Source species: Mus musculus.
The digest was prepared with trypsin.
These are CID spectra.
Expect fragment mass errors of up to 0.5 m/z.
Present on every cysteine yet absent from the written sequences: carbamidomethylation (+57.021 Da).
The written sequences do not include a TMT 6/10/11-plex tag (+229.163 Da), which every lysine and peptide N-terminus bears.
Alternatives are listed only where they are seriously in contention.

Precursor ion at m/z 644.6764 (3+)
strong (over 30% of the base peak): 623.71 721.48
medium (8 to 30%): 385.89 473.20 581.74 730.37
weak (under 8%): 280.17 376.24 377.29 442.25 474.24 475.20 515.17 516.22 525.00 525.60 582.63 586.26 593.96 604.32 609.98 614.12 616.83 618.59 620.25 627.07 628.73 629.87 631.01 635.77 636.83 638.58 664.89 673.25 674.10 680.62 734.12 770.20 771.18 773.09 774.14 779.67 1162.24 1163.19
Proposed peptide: ECASNEELPSLPK
Estimated probability: 0.99
Elemental formula: C77[13C]8H140N18[15N]2O28S | Backbone bonds with an ion: 3 of 12 | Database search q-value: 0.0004 | Stretches of unproven order: E1-L8, P9-L11
Labelled peaks: 721.48 = b11-H2O^2+ | 473.20 = y2 | 730.37 = b11^2+ | 581.74 = b8^2+ | 385.89 = y5^2+ | 774.14 = b5-NH3 | 474.24 = y2 iso1 | 1162.24 = b8 | 376.24 = y1 | 773.09 = b5-H2O